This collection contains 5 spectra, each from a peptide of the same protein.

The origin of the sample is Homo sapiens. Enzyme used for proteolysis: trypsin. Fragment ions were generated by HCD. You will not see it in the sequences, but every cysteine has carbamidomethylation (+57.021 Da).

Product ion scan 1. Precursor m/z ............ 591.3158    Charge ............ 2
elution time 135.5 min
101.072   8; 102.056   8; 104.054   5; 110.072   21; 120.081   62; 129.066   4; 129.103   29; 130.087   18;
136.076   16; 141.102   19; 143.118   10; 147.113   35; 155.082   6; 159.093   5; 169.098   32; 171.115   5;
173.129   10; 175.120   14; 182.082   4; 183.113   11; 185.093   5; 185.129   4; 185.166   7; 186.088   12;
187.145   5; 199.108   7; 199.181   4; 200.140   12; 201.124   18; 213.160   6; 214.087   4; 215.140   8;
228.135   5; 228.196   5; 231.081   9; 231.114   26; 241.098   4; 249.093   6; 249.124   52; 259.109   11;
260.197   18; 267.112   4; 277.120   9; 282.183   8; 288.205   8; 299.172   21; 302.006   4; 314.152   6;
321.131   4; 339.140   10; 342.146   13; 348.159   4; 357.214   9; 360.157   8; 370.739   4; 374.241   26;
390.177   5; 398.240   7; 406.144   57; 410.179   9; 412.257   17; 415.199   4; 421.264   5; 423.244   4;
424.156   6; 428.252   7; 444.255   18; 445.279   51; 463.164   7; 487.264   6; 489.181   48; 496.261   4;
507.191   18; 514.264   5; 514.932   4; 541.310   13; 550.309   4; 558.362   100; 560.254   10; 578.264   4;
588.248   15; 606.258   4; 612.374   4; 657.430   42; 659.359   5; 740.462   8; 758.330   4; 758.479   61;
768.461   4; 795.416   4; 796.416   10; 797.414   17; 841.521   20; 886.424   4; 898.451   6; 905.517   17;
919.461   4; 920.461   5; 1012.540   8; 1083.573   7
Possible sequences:
  EFM(ox)TVLANLK (confident)
Explained peaks: a(1) = 102.056, imm M = 104.054, imm F = 120.081, y(1)-H2O = 129.103, y(1)-NH3 = 130.087, y(1) = 147.113, internal TV-CO = 173.129, internal TV-H2O = 183.113, internal LA = 185.129, internal VL-CO = 185.166, internal AN = 186.088, internal NL-CO = 200.140, internal TV = 201.124, internal VL = 213.160, internal NL = 228.135, internal M(ox)T-H2O = 231.081, internal M(ox)T = 249.093, a(2) = 249.124, b(2)-H2O = 259.109, y(2) = 260.197, b(2) = 277.120, internal LAN = 299.172, internal M(ox)TV = 348.159, y(3)-NH3 = 357.214, b(3)-CH4SO = 360.157, y(7)-H2O++ = 370.739, y(3) = 374.241, internal VLAN = 398.240, b(3)-H2O = 406.144, internal LANL = 412.257, b(3) = 424.156, y(4)-NH3 = 428.252, y(8)-H2O++ = 444.255, y(4) = 445.279, b(4)-H2O = 507.191, y(5) = 558.362, b(5)-H2O = 606.258, y(6) = 657.430, y(7)-H2O = 740.462, y(7) = 758.479, y(8)-CH4SO = 841.521, y(8) = 905.517

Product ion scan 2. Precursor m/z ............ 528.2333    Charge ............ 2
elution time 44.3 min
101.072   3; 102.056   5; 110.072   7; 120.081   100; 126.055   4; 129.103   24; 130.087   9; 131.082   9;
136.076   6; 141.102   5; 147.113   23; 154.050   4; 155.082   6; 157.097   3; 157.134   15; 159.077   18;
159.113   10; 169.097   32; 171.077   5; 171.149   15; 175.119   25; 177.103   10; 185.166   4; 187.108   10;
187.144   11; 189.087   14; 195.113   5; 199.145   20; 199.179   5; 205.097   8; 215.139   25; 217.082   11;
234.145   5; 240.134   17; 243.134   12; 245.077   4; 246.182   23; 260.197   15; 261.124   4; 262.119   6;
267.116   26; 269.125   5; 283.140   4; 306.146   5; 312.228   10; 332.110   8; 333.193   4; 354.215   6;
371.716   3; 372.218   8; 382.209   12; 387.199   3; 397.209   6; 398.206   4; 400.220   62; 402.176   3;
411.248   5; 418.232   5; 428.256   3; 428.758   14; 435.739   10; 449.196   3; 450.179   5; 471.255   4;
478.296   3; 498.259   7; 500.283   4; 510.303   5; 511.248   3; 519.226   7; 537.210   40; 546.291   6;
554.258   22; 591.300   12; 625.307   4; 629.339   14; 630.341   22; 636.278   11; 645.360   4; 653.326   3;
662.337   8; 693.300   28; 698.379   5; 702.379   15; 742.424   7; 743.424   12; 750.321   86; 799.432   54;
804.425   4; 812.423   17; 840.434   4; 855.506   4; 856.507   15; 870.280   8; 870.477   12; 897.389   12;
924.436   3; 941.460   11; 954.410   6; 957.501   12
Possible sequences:
  TGFGGVSCDR (confident)
Explained peaks: imm F = 120.081, a(2) = 131.082, b(2) = 159.077, y(1) = 175.119, internal GFG = 262.119, b(3) = 306.146, b(5)-H2O = 402.176, y(8)++ = 449.196, y(3) = 450.179, parent-H2O++ = 519.226, y(4) = 537.210, y(5) = 636.278, y(6) = 693.300, y(7) = 750.321, y(8) = 897.389, y(9) = 954.410
Probably mixed in: VSAPGVQGDVK, charge 2, m/z 528.79; its peaks: y(1) = 147.113, b(2) = 187.108, y(2) = 246.182, y(4) = 418.232, y(5) = 546.291, y(6) = 645.360, y(7) = 702.379, y(8) = 799.432, y(10) = 957.501

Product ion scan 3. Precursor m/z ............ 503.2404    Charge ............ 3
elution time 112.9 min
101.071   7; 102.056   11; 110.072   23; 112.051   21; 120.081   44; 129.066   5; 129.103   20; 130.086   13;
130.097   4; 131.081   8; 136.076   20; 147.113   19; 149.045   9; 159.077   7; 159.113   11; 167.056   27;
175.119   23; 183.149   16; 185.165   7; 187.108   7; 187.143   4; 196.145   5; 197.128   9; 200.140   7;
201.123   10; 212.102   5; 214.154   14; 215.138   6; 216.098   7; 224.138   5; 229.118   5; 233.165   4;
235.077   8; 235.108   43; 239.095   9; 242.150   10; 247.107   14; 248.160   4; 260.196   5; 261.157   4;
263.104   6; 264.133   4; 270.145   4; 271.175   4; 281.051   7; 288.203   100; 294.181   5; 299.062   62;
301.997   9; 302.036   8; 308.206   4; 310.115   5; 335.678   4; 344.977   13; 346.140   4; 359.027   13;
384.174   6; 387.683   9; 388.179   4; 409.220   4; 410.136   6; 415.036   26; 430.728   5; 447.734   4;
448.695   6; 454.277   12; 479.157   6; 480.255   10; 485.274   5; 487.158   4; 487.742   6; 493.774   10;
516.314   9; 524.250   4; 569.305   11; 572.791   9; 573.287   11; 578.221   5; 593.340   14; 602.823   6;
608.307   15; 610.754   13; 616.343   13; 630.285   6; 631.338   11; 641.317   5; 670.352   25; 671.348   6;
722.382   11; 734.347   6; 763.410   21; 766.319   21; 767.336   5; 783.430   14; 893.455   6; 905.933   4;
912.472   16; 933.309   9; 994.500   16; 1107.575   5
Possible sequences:
  DFM(ox)SVELTDGHIK (confident)
Explained peaks: imm E = 102.056, imm H = 110.072, imm F = 120.081, y(1)-H2O = 129.103, y(1)-NH3 = 130.086, y(1) = 147.113, a(2) = 235.108, y(2) = 260.196, b(2) = 263.104, internal DGH = 310.115, y(6)++ = 335.678, b(3)-CH4SO = 346.140, b(3) = 410.136, y(8)-H2O++ = 447.734, y(4) = 454.277, b(4)-H2O = 479.157, y(5) = 569.305, b(5)-H2O = 578.221, y(6) = 670.352, y(7) = 783.430, y(8) = 912.472

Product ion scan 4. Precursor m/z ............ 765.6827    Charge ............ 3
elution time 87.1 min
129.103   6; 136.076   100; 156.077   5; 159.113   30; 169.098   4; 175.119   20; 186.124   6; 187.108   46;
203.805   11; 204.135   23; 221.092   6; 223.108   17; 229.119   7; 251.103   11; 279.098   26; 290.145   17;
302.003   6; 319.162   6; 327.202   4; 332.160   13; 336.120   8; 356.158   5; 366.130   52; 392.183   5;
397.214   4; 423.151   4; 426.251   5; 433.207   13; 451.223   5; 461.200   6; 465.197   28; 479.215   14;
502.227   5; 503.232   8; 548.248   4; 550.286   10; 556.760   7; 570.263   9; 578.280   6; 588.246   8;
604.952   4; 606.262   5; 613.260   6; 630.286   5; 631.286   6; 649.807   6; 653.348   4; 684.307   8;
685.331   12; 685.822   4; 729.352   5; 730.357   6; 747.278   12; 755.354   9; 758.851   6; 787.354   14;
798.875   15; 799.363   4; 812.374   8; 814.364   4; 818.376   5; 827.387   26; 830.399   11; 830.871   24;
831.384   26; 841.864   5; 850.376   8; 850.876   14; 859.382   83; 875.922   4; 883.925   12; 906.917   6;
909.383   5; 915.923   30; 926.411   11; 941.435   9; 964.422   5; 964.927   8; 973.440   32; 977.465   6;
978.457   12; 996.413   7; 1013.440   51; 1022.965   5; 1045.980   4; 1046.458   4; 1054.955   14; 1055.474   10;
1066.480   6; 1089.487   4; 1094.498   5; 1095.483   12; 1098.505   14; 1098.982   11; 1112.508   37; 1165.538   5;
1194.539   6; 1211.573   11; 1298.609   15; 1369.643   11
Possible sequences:
  VSYDLGSGM(ox)ASVVSNQNHNDGK (confident)
Explained peaks: y(1)-H2O = 129.103, imm Y = 136.076, a(2) = 159.113, b(2)-H2O = 169.098, y(2)-H2O = 186.124, b(2) = 187.108, y(2) = 204.135, internal SY-CO = 223.108, internal DL = 229.119, internal SY = 251.103, internal YD = 279.098, y(3) = 319.162, b(3)-H2O = 332.160, internal SYD = 366.130, internal YDL = 392.183, y(4) = 433.207, b(4) = 465.197, internal SYDL = 479.215, y(10)-NH3++ = 548.248, a(5) = 550.286, y(10)++ = 556.760, y(5) = 570.263, b(5) = 578.280, y(12)++ = 649.807, y(6) = 684.307, y(13)++ = 685.331, y(15)-CH4SO++ = 755.354, y(14)++ = 758.851, y(15)++ = 787.354, y(16)-CH4SO++ = 798.875, y(7) = 812.374, y(17)-CH4SO++ = 827.387, y(16)++ = 830.871, y(17)-H2O++ = 850.376, y(17)-NH3++ = 850.876, y(17)++ = 859.382, y(18)-CH4SO++ = 883.925, y(18)-H2O++ = 906.917, y(8)-NH3 = 909.383, y(18)++ = 915.923, y(19)-CH4SO++ = 941.435, y(19)-H2O++ = 964.422, y(19)-NH3++ = 964.927, y(19)++ = 973.440, y(9)-NH3 = 996.413, y(9) = 1013.440, y(20)-CH4SO++ = 1022.965, b(20)++ = 1046.458, y(20)++ = 1054.955, y(21)-H2O++ = 1089.487, y(10)-H2O = 1094.498, y(10)-NH3 = 1095.483, y(10) = 1112.508, y(11)-NH3 = 1194.539, y(11) = 1211.573, y(12) = 1298.609, b(14) = 1369.643

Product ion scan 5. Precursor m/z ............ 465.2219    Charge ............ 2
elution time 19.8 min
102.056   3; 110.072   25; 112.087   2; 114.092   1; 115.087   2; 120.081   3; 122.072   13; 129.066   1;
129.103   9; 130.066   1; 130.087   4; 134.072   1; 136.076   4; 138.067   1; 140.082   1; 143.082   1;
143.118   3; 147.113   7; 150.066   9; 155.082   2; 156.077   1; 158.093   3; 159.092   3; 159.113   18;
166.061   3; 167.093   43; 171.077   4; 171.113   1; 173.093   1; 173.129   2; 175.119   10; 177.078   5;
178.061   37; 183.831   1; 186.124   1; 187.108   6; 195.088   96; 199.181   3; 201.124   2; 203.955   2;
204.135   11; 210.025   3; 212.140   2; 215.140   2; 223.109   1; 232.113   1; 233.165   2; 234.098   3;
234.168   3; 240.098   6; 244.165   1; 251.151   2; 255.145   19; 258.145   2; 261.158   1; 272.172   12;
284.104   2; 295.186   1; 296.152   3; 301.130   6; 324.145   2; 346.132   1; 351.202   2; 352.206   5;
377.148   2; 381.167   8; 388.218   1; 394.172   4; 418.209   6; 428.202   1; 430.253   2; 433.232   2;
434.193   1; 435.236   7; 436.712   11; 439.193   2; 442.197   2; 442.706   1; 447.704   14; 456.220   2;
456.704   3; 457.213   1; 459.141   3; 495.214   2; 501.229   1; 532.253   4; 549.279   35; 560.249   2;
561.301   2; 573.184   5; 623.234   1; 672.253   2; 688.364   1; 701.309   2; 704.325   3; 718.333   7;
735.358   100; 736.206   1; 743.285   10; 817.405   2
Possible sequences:
  GHWNYPR (confident)
Explained peaks: imm H = 110.072, imm R-NH3 = 112.087, imm Y = 136.076, y(1)-NH3 = 158.093, imm W = 159.092, a(2) = 167.093, y(1) = 175.119, b(2)-H2O = 177.078, b(2) = 195.088, y(2)-NH3 = 255.145, y(2) = 272.172, internal HW-CO = 296.152, internal WN = 301.130, internal HW = 324.145, b(3) = 381.167, y(3)-NH3 = 418.209, y(6)-NH3++ = 428.202, y(3) = 435.236, y(6)++ = 436.712, parent-H2O++ = 456.220, b(4) = 495.214, y(4)-NH3 = 532.253, y(4) = 549.279, y(5)-NH3 = 718.333, y(5) = 735.358

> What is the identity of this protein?
Laminin subunit alpha-2 (LAMA2, P24043).